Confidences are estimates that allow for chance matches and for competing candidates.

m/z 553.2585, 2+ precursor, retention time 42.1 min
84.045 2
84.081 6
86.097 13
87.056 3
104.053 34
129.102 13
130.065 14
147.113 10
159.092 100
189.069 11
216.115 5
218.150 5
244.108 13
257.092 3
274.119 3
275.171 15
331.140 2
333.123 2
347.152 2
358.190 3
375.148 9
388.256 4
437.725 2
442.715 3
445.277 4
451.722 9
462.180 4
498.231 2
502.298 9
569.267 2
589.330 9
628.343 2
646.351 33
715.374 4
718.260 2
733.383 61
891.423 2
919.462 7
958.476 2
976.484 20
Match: none found
Neutral mass: 1104.502 Da

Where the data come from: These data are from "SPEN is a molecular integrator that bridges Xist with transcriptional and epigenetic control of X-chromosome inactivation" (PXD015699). Sample species: Mus musculus. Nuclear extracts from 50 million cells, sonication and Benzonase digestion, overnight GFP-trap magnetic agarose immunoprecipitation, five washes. Protease for the digest: trypsin. The instrument in this experiment was Q Exactive HF-X; ions were fragmented by HCD.